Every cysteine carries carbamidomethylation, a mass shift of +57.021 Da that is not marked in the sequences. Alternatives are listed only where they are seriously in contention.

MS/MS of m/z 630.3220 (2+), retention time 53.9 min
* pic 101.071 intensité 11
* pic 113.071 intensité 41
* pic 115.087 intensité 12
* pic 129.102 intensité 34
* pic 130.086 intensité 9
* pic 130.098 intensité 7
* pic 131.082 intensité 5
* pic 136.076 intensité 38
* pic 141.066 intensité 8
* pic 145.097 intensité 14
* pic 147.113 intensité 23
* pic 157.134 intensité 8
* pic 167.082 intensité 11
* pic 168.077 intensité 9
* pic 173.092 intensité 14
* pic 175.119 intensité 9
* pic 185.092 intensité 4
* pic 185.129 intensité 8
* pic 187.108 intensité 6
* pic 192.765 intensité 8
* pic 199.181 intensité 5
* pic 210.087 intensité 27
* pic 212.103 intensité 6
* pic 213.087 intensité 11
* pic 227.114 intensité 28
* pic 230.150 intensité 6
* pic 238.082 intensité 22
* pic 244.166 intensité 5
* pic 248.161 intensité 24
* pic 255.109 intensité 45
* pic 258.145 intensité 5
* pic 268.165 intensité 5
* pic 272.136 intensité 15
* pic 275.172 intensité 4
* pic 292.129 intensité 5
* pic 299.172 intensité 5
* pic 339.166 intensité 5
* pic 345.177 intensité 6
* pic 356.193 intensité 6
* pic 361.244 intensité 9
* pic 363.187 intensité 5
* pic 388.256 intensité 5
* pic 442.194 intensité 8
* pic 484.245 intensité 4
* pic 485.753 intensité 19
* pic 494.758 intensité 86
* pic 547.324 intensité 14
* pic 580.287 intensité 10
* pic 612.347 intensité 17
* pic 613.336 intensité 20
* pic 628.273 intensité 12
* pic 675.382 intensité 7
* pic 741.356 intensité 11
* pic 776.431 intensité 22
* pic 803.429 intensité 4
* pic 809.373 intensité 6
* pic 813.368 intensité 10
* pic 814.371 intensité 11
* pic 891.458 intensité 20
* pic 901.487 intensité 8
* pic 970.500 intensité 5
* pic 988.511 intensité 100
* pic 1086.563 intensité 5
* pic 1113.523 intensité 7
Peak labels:
m/z 101.071: Q immonium
m/z 129.102: y1-H2O
m/z 130.086: y1-NH3
m/z 130.098: a1
m/z 147.113: y1
m/z 185.092: PD-CO internal
m/z 212.103: NP internal
m/z 213.087: PD internal
m/z 230.150: y2-H2O
m/z 248.161: y2
m/z 255.109: b2-NH3
m/z 272.136: b2
m/z 361.244: y3
m/z 442.194: PDTQ internal
m/z 485.753: y8-H2O++
m/z 494.758: y8++
m/z 547.324: y4
m/z 628.273: PDTQW internal
m/z 675.382: y5
m/z 741.356: PDTQWI internal
m/z 776.431: y6
m/z 891.458: y7
m/z 970.500: y8-H2O
m/z 988.511: y8
m/z 1113.523: b9
Possible peptides: {"R(+0.98)NPDTQWITK": "fairly confident, 95%"}
Modifications: citrullination on R1; Intensity explained: 55%; Bonds covered: 8 of 9; Protein: Large ribosomal subunit protein eL15 (RPL15, P61313); Residues: 144-153; Precursor neutral mass: 1258.629 Da; Order taken from the database: R1-N2

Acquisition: Organism: Homo sapiens. Conditions of this sample: material: saliva; clinical group: healthy; fraction: 8. Proteins were subjected to digestion with trypsin. Fragmentation was carried out by HCD.